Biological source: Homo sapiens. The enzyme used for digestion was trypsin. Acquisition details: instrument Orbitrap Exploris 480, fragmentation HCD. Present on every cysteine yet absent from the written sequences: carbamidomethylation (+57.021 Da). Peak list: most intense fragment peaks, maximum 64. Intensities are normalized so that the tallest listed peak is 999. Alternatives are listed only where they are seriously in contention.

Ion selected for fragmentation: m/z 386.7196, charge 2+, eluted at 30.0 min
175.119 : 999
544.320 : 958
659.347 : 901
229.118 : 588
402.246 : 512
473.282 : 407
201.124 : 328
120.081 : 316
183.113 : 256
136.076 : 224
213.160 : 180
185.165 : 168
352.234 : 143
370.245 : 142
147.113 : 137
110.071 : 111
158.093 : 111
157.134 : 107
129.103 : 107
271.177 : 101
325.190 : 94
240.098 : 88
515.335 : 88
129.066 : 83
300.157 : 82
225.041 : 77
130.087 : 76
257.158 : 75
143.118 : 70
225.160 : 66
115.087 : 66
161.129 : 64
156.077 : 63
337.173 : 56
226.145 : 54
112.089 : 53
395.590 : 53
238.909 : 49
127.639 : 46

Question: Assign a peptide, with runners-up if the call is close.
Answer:
- LDAAGGLR - 98%

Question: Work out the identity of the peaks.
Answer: 129.066 int(AG); 158.093 y_1-NH3; 175.119 y_1; 201.124 a_2; 229.118 b_2; 271.177 y_2-NH3; 300.157 b_3; 402.246 y_4; 473.282 y_5; 544.320 y_6; 659.347 y_7

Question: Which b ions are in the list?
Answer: b2 and b3.

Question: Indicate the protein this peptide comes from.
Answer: Aspartate dehydrogenase domain-containing protein (ASPDH, A6ND91), residues 137 to 144.